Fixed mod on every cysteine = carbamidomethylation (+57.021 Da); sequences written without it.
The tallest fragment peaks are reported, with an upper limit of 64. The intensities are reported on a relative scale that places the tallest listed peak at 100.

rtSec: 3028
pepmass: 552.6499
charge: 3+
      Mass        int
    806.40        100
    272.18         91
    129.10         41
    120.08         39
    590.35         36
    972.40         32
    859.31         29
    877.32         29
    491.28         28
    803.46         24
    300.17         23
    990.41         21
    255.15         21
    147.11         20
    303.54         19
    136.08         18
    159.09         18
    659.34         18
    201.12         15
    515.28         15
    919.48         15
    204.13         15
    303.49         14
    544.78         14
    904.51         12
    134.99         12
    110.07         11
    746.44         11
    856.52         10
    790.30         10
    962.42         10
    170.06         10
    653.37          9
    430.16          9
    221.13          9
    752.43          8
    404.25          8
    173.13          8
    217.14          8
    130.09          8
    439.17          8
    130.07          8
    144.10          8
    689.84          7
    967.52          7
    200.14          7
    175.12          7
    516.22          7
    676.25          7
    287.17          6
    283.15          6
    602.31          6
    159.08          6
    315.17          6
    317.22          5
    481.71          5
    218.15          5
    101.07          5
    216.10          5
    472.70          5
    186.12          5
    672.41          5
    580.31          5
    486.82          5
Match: TKYIFVTGGVVSSLGK
Conf.: very strong
Also possible: n/a
Modifications: none | Chemical formula: C77H126N18O22 | Monoisotopic mass: 1654.9294 Da | Mass error: -0.9 ppm | Explained intensity: 31% | Bond coverage: 11 of 15 | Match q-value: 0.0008 | Order not fixed by the main ion series: T1-F5
Identified fragments: y1-H2O+ (129.10), imm F (120.08), y6+ (590.35), y5+ (491.28), y9+ (803.46), y1+ (147.11), imm Y (136.08), y2+ (204.13), y10+ (904.51), y8+ (746.44), b5+ (653.37), b6+ (752.43), y4+ (404.25), y1-NH3+ (130.09), b9+ (967.52), int(VTGG) (315.17), y3+ (317.22), int(TGG) (216.10), y2-H2O+ (186.12)

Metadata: In terms of species, the sample is from Cohnella sp. Conditions of this sample: strain: 56 VKM B-36720; genome: JAZDQE000000000; material: culture supernatant (secretome); extract: in-gel tryptic digest. Enzyme: trypsin. Fragmentation was carried out by HCD, with Q Exactive HF as the instrument.